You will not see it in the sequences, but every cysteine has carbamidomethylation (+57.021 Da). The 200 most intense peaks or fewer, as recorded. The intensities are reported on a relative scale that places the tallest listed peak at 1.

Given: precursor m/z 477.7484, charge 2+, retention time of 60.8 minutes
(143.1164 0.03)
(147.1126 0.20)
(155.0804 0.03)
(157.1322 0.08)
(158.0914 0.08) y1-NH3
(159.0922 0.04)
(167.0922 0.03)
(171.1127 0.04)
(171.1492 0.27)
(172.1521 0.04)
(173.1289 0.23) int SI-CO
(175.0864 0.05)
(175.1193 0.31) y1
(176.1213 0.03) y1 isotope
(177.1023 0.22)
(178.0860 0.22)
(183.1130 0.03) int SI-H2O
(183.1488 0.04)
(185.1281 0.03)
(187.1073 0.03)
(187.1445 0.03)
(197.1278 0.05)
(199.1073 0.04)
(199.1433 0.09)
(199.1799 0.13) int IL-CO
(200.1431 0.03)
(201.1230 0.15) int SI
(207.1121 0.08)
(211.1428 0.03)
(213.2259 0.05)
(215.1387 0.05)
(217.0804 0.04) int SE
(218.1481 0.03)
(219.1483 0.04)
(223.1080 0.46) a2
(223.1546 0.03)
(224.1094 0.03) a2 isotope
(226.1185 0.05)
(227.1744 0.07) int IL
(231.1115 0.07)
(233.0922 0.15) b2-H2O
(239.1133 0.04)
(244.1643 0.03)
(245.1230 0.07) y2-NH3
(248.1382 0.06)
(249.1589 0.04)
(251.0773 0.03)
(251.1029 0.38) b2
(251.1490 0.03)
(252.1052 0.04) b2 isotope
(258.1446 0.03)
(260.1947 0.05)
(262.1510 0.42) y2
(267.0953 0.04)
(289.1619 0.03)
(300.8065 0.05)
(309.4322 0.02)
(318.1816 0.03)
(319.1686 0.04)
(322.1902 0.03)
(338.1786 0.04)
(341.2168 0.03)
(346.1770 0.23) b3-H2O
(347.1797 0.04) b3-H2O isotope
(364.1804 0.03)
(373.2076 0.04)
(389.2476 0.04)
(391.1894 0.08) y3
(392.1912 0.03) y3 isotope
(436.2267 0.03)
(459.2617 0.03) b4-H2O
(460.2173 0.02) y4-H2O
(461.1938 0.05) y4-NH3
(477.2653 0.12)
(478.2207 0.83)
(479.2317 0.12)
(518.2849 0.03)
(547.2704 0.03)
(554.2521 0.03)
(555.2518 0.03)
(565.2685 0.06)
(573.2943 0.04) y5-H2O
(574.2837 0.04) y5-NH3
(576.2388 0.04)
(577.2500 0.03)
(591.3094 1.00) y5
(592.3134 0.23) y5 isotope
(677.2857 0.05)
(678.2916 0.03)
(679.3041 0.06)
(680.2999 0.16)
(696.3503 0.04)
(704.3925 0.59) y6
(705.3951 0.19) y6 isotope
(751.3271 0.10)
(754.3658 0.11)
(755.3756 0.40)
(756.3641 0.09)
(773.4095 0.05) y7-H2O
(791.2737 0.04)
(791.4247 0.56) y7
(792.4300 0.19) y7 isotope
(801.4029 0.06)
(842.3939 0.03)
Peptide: YSILSESR, 99%
Modified residues: none | Source protein: Ankyrin 1 (Ank1, A0A8I5ZJ94) | Precursor neutral mass: 953.482 Da

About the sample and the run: This one is from Rattus norvegicus. The sample: strain: Sprague-Dawley; material: liver; treatment: disulfiram; dose: 100 mg/kg body weight; medium: standard diet; time: 12 weeks. Enzyme: trypsin. Mass spectrometer Q Exactive, fragmentation HCD.